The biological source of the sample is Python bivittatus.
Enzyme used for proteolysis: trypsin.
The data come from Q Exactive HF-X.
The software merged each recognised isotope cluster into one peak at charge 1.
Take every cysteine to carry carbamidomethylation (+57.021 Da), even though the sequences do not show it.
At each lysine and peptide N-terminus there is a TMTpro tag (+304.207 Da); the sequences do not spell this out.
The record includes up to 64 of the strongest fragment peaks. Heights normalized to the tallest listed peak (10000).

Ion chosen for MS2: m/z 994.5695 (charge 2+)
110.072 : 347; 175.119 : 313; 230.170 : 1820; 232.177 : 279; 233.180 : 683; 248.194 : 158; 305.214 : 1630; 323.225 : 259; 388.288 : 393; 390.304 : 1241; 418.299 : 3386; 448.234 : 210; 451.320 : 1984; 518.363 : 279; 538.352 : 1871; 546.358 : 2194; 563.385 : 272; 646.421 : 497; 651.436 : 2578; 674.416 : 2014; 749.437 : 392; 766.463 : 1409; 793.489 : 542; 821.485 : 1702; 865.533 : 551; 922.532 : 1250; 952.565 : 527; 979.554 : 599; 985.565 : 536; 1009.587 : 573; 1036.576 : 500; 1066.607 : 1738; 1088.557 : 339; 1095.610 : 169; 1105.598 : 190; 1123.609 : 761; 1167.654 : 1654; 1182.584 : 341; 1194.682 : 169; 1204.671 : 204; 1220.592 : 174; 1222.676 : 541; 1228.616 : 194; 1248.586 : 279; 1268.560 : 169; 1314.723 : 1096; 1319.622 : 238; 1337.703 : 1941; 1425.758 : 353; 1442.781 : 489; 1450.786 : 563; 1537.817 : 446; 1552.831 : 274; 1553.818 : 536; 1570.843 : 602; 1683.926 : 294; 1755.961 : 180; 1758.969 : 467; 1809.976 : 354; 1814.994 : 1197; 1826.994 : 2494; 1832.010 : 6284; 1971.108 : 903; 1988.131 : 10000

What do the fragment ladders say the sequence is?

The precursor appears at m/z 994.5695 with charge 2+; its neutral mass is 1987.124 Da.

y series, C-terminal end first, starting from the mass of water plus a proton (19.018):
y1 451.320: +432.302 = K(+304.21)
y2 538.352: +87.032 = S
y3 651.436: +113.084 = L/I
y4 766.463: +115.027 = D
y5 865.533: +99.070 = V
y6 952.565: +87.032 = S
y7 1009.587: +57.022 = G
y8 1066.607: +57.020 = G
y9 1167.654: +101.047 = T
y10 1314.723: +147.069 = F
y11 1442.781: +128.058 = Q
y12 1570.843: +128.062 = Q
Intact peptide (MH+) less the final y ion: 417.29 = L/I with the terminal +304.21

Reading from the N-terminal end, the b series starts at a proton (1.007):
b1 418.299: +417.292 = L/I with the terminal +304.21
b2 546.358: +128.059 = Q
b3 674.416: +128.058 = Q
b4 821.485: +147.069 = F
b5 922.532: +101.047 = T
b6 979.554: +57.022 = G
b7 1036.576: +57.022 = G
b8 1123.609: +87.033 = S
b9 1222.676: +99.067 = V
b10 1337.703: +115.027 = D
b11 1450.786: +113.083 = L/I
b12 1537.817: +87.031 = S
Final b -> MH+ less water: 432.30 = K(+304.21)

The matching sequence is LQQFTGGSVDLSK, which has a calculated mass of 1987.124 Da. The ladders do not distinguish L from I.

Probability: 99%
Labelled peaks: 305.21 cleaved tag, 390.30 a1, 418.30 b1, 451.32 y1, 518.36 a2, 538.35 y2, 546.36 b2, 646.42 a3, 651.44 y3, 674.42 b3, 749.44 y4-NH3, 766.46 y4, 793.49 a4, 821.49 b4, 865.53 y5, 922.53 b5, 952.57 y6, 979.55 b6, 985.57 precursor-H2O++, 1009.59 y7, 1036.58 b7, 1066.61 y8, 1095.61 a8, 1105.60 b8-H2O, 1123.61 b8, 1167.65 y9, 1194.68 a9, 1204.67 b9-H2O, 1222.68 b9, 1314.72 y10, 1337.70 b10, 1425.76 y11-NH3, 1442.78 y11, 1450.79 b11, 1537.82 b12, 1552.83 y12-H2O, 1553.82 y12-NH3, 1570.84 y12, 1988.13 precursor